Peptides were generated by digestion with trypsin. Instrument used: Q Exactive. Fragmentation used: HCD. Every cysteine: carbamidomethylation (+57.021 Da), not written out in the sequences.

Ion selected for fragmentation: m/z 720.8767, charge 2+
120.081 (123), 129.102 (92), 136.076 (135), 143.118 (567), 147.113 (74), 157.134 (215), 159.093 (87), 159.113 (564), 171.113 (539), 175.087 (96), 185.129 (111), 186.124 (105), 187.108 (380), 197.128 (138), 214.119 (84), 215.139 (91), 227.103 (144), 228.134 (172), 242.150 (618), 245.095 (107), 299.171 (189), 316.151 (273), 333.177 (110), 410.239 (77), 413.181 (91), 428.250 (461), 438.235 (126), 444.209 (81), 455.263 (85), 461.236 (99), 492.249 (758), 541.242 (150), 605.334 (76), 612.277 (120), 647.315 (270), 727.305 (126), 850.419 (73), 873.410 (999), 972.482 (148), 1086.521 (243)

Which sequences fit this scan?
GIAINVPEWQADK
Probability correct: 99%
Close rivals: none in contention

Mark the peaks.
y7 873.410
b3 242.150
a2 143.118
b2 171.113
y3-NH3 316.151
y5 647.315
y9 1086.521
int IA-CO 157.134
int AIN 299.171
int IN 228.134
int PEWQ 541.242
y8 972.482
int PE 227.103
int VP 197.128
int PEWQAD 727.305
int PEWQA 612.277
int IA 185.129
y3 333.177
int NV-CO 186.124
y4 461.236
y1-H2O 129.102
int PEW 413.181
imm W 159.093
int NV 214.119
y4-NH3 444.209
y1 147.113

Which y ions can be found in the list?
y1, y3, y4, y5, y7, y8 and y9.